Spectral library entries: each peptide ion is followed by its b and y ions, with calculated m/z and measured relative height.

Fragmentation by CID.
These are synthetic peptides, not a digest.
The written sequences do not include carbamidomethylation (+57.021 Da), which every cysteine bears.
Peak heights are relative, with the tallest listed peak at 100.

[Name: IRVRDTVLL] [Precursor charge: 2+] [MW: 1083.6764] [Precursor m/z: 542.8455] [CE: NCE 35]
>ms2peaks
245.186 | 12.0 (y2) / 263.185 | 6.0 (b4^2) / 270.192 | 4.0 (b2) /
320.698 | 100.0 (b5^2) / 369.261 | 1.0 (b3) / 371.222 | 7.0 (b6^2) /
420.756 | 12.0 (b7^2) / 445.302 | 4.0 (y4) / 477.298 | 35.0 (b8^2) /
486.303 | 80.0 (y8^2) / 525.362 | 6.0 (b4) / 640.389 | 15.0 (b5) /
815.499 | 9.0 (y7)

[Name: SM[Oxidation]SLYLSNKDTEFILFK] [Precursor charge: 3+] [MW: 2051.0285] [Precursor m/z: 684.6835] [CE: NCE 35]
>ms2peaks
235.075 | 6.0 (b2) / 294.181 | 1.0 (y2) / 322.107 | 2.0 (b3) /
407.265 | 2.0 (y3) / 435.191 | 2.0 (b4) / 520.349 | 2.0 (y4) /
570.819 | 3.0 (y9^2) / 578.271 | 3.0 (b10^2) / 598.254 | 2.0 (b5) /
627.840 | 5.0 (y10^2) / 628.795 | 10.0 (b11^2) / 667.418 | 14.0 (y5) /
671.356 | 7.0 (y11^2) / 693.316 | 1.0 (b12^2) / 711.338 | 2.0 (b6) /
727.898 | 12.0 (y12^2) / 796.460 | 3.0 (y6) / 798.370 | 2.0 (b7) /
809.430 | 28.0 (y13^2) / 823.393 | 1.0 (b14^2) / 865.972 | 16.0 (y14^2) /
897.508 | 3.0 (y7) / 909.488 | 100.0 (y15^2) / 912.413 | 2.0 (b8) /
1012.535 | 4.0 (y8)

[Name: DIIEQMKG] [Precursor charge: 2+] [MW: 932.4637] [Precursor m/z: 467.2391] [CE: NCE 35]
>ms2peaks
204.134 | 5.0 (y2) / 229.118 | 44.0 (b2) / 335.175 | 4.0 (y3) /
342.202 | 14.0 (b3) / 353.184 | 14.0 (y6^2) / 409.726 | 2.0 (y7^2) /
429.723 | 60.0 (b7^2) / 471.245 | 1.0 (b4) / 592.276 | 33.0 (y5) /
599.304 | 4.0 (b5) / 705.360 | 100.0 (y6) / 730.344 | 15.0 (b6)

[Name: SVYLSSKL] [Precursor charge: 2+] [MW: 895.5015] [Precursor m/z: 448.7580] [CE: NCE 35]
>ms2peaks
132.102 | 4.0 (y1) / 187.108 | 28.0 (b2) / 260.197 | 2.0 (y2) /
347.229 | 8.0 (y3) / 350.171 | 17.0 (b3) / 355.708 | 18.0 (y6^2) /
383.211 | 20.0 (b7^2) / 434.261 | 27.0 (y4) / 463.255 | 10.0 (b4) /
547.345 | 17.0 (y5) / 550.287 | 5.0 (b5) / 637.319 | 3.0 (b6) /
710.408 | 100.0 (y6) / 765.414 | 31.0 (b7)

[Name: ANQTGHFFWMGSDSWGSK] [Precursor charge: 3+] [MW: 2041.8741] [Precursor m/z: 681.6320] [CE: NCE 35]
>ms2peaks
291.166 | 4.0 (y3) / 412.183 | 2.0 (y8^2) / 452.209 | 4.0 (b8^2) /
472.215 | 1.0 (b5) / 477.246 | 19.0 (y4) / 545.249 | 27.0 (b9^2) /
564.278 | 20.0 (y5) / 570.743 | 10.0 (y10^2) / 609.274 | 2.0 (b6) /
610.769 | 58.0 (b10^2) / 639.280 | 18.0 (b11^2) / 644.277 | 7.0 (y11^2) /
717.811 | 3.0 (y12^2) / 740.309 | 8.0 (b13^2) / 756.342 | 4.0 (b7) /
766.337 | 24.0 (y7) / 783.825 | 4.0 (b14^2) / 786.340 | 2.0 (y13^2) /
814.851 | 6.0 (y14^2) / 823.358 | 100.0 (y8) / 865.375 | 19.0 (y15^2) /
876.865 | 2.0 (b15^2) / 903.411 | 9.0 (b8) / 905.376 | 8.0 (b16^2) /
929.404 | 20.0 (y16^2) / 948.892 | 5.0 (b17^2) / 954.399 | 26.0 (y9) /
986.426 | 1.0 (y17^2) / 1089.490 | 9.0 (b9) / 1140.478 | 5.0 (y10)

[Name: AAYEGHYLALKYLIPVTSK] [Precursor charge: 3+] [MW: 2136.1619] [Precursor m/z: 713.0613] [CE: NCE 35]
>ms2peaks
234.145 | 1.5 (y2) / 306.145 | 4.5 (b3) / 335.193 | 7.6 (y3) /
434.261 | 1.5 (y4) / 435.187 | 4.5 (b4) / 460.776 | 3.0 (y8^2) /
524.824 | 15.1 (y9^2) / 531.314 | 71.2 (y5) / 581.366 | 6.1 (y10^2) /
609.319 | 7.6 (b11^2) / 616.884 | 7.6 (y11^2) / 629.268 | 6.1 (b6) /
644.398 | 40.9 (y6) / 673.426 | 10.6 (y12^2) / 690.851 | 51.5 (b12^2) /
747.393 | 18.2 (b13^2) / 754.958 | 15.1 (y13^2) / 757.482 | 47.0 (y7) /
792.331 | 9.1 (b7) / 803.935 | 19.7 (b14^2) / 823.487 | 22.7 (y14^2) /
852.461 | 100.0 (b15^2) / 901.996 | 4.5 (b16^2) / 905.415 | 15.1 (b8) /
916.519 | 60.6 (y16^2) / 920.545 | 98.4 (y8) / 952.519 | 7.6 (b17^2) /
976.452 | 31.8 (b9) / 996.035 | 6.1 (b18^2) / 998.051 | 74.2 (y17^2) /
1033.570 | 6.1 (y18^2) / 1048.640 | 9.1 (y9) / 1089.536 | 78.8 (b10) /
1217.631 | 12.1 (b11)

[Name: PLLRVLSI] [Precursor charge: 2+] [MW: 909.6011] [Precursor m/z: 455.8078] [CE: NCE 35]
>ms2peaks
132.102 | 4.0 (y1) / 211.144 | 26.0 (b2) / 219.134 | 48.0 (y2) /
240.668 | 2.0 (b4^2) / 290.202 | 8.0 (b5^2) / 324.228 | 26.0 (b3) /
346.745 | 39.0 (b6^2) / 390.261 | 69.0 (b7^2) / 407.281 | 1.0 (y7^2) /
431.286 | 3.0 (y4) / 480.329 | 10.0 (b4) / 579.398 | 15.0 (b5) /
587.388 | 15.0 (y5) / 692.482 | 92.0 (b6) / 700.472 | 100.0 (y6) /
779.514 | 35.0 (b7) / 813.556 | 15.0 (y7)

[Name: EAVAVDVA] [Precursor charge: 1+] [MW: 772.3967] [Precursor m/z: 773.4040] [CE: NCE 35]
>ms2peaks
300.155 | 3.0 (b3) / 371.193 | 8.0 (b4) / 403.219 | 2.0 (y4) /
470.261 | 16.0 (b5) / 474.256 | 4.0 (y5) / 573.324 | 3.0 (y6) /
585.288 | 52.0 (b6) / 684.356 | 100.0 (b7)

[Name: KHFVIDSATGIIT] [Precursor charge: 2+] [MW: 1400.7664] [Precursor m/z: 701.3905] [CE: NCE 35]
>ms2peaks
233.150 | 4.0 (y2) / 403.255 | 2.0 (y4) / 413.230 | 2.0 (b3) /
504.303 | 2.0 (y5) / 512.298 | 6.0 (b4) / 528.777 | 6.0 (b10^2) /
575.340 | 2.0 (y6) / 585.319 | 74.0 (b11^2) / 625.382 | 10.0 (b5) /
637.343 | 2.0 (y12^2) / 641.861 | 100.0 (b12^2) / 662.372 | 9.0 (y7) /
740.409 | 9.0 (b6) / 777.399 | 2.0 (y8) / 827.441 | 3.0 (b7) /
890.483 | 3.0 (y9) / 898.478 | 5.0 (b8) / 989.551 | 2.0 (y10) /
999.526 | 7.0 (b9) / 1056.547 | 4.0 (b10) / 1169.631 | 27.0 (b11)

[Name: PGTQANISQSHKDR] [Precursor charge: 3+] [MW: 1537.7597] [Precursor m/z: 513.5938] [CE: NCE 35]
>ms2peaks
155.081 | 2.3 (b2) / 175.119 | 31.8 (y1) / 256.129 | 6.8 (b3) /
278.154 | 4.5 (y4^2) / 290.146 | 6.8 (y2) / 384.188 | 11.4 (b4) /
385.699 | 9.1 (y6^2) / 418.241 | 11.4 (y3) / 429.215 | 11.4 (y7^2) /
455.225 | 4.5 (b5) / 485.757 | 2.3 (y8^2) / 542.778 | 13.6 (y9^2) /
555.300 | 11.4 (y4) / 569.268 | 11.4 (b6) / 578.297 | 29.5 (y10^2) /
625.318 | 15.9 (b12^2) / 642.332 | 36.4 (y5) / 682.831 | 100.0 (b13^2) /
692.850 | 52.3 (y12^2) / 721.361 | 72.7 (y13^2) / 770.390 | 6.8 (y6) /
857.422 | 4.5 (y7)

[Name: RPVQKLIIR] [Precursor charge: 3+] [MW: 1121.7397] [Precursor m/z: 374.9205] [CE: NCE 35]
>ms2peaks
201.147 | 1.0 (y3^2) / 288.203 | 51.0 (y2) / 305.195 | 2.0 (b5^2) /
353.230 | 78.0 (b3) / 361.737 | 41.0 (b6^2) / 385.766 | 1.0 (y6^2) /
401.287 | 100.0 (y3) / 418.279 | 11.0 (b7^2) / 435.300 | 4.0 (y7^2) /
474.821 | 3.0 (b8^2) / 481.288 | 47.0 (b4) / 483.827 | 10.0 (y8^2) /
514.371 | 83.0 (y4) / 609.383 | 35.0 (b5) / 642.466 | 17.0 (y5) /
722.467 | 2.0 (b6)

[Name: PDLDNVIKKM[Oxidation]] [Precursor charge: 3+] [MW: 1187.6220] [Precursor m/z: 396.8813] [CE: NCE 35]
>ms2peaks
166.053 | 9.0 (y1) / 211.625 | 1.0 (y3^2) / 213.087 | 11.0 (b2) /
268.167 | 10.0 (y4^2) / 294.148 | 8.0 (y2) / 317.701 | 5.0 (y5^2) /
326.171 | 5.0 (b3) / 374.723 | 28.0 (y6^2) / 422.243 | 19.0 (y3) /
432.236 | 7.0 (y7^2) / 441.198 | 18.0 (b4) / 488.778 | 37.0 (y8^2) /
512.295 | 10.0 (b9^2) / 535.327 | 44.0 (y4) / 546.292 | 100.0 (y9^2) /
555.241 | 25.0 (b5) / 634.396 | 5.0 (y5) / 654.309 | 9.0 (b6) /
748.439 | 1.0 (y6)

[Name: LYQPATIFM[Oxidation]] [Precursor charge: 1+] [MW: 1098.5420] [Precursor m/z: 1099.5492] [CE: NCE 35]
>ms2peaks
313.122 | 3.0 (y2) / 405.213 | 2.0 (b3) / 502.266 | 2.0 (b4) /
527.253 | 9.0 (y4) / 573.303 | 4.0 (b5) / 674.351 | 12.0 (b6) /
695.343 | 100.0 (y6) / 787.435 | 76.0 (b7) / 823.402 | 20.0 (y7) /
934.503 | 45.0 (b8)